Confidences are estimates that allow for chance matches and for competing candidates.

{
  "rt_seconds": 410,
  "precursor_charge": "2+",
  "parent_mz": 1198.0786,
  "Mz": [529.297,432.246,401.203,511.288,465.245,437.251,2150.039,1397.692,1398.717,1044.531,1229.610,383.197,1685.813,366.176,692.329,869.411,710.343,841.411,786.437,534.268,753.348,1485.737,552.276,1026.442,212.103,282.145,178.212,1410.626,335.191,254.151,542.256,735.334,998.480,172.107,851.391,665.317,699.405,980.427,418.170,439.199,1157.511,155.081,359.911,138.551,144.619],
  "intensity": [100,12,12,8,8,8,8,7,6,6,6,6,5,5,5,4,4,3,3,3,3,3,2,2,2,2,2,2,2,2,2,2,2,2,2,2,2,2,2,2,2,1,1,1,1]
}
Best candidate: TGSPGGPGVSGGSPAGGAGGGSSGLPPSTK
Estimated confidence: 0.90
Calculated mass: 2394.1411 Da
Error: +0.6 ppm
Backbone bonds with an ion: 11 of 29
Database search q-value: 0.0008
Observed mass: 2394.143 Da
Peak annotations: internal-PG 155.081; internal-PGG 212.103; internal-PGV 254.151; internal-PPS 282.145; y3 335.191; internal-PGGPG 366.176; y4 432.246; b6-H2O 439.199; internal-PGGPGV 465.245; y5-H2O 511.288; y5 529.297; b9-H2O 692.329; y7 699.405; b9 710.343; y8 786.437; b13-H2O 980.427; y25++ 998.480; y12 1044.531; y15 1229.610; y17 1397.692; y21 1685.813; y27 2150.039

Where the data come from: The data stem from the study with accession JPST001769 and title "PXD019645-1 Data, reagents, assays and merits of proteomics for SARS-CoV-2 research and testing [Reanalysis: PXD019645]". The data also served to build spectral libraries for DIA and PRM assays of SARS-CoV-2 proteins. Digestion protease: trypsin. Data acquired on Orbitrap Fusion Lumos.